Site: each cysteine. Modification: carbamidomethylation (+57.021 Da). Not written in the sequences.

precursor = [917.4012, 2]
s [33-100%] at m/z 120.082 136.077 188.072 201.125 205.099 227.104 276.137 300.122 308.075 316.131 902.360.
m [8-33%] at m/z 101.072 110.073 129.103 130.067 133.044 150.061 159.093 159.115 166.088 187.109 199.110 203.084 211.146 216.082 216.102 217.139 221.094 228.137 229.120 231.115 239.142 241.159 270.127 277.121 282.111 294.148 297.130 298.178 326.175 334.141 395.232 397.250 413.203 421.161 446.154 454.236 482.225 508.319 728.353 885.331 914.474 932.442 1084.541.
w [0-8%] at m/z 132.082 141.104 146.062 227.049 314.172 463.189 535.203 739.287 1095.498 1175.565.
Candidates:
1. CM[Oxidation]INGFYPSDISVEW | 0.99
PTMs: oxidation on M2; Chemical formula: C82H116N18O26S2; Matched intensity: 41%; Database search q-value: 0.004; Neutral mass: 1832.788 Da; Cleavage: one end was not made by the enzyme; Residues the ladder does not order: C1-M2, G5-F6, P8-V13
Annotated peaks:
120.082 → Imm-F
316.131 → y2-18
300.122 → internal PSD
136.077 → Imm-Y
205.099 → y1
902.360 → b7
308.075 → b2
159.093 → Imm-W
282.111 → internal PSD-18
133.044 → a1
421.161 → b3
932.442 → y8
885.331 → b7-17
334.141 → y2
413.203 → internal PSDI
1095.498 → y9
739.287 → b6
535.203 → b4

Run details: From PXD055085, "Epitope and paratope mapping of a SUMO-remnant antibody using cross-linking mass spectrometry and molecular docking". Sampled organism(s): Oryctolagus sp. 'Rabbit_OD'. The study characterises a rabbit SUMO-remnant antibody that enriches peptides carrying the NQTGG remnant. It uses de novo sequencing of the antibody after digestion with different proteases, and cross-linking of the antibody with NQTGG-containing peptides, to map the paratope and key residues in the complementarity-determining regions. The sample: material: purified SUMO-remnant antibody; treatment: cross-linked with NQTGG peptide (DSS). Digestion was done with chymotrypsin.